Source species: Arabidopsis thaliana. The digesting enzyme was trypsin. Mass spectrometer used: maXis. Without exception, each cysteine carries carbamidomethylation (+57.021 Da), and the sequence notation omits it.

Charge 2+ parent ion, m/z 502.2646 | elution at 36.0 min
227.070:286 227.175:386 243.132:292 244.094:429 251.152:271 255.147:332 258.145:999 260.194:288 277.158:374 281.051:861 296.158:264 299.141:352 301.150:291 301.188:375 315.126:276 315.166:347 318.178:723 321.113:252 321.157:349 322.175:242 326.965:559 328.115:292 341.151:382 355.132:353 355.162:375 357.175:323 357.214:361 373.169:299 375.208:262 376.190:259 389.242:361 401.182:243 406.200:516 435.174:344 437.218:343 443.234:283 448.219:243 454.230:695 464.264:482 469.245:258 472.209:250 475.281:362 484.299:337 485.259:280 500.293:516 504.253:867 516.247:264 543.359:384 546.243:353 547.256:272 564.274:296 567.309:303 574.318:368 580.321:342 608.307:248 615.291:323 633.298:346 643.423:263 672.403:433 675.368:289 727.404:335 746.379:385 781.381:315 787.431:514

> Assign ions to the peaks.
258.145 (b3) | 301.150 (y3-NH3) | 318.178 (y3) | 443.234 (y8-NH3²⁺) | 504.253 (y4) | 615.291 (y5-H2O) | 633.298 (y5) | 746.379 (y6)

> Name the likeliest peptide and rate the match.
TGVLEWGNK
Match probability: 0.98

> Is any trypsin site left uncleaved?
No missed cleavages.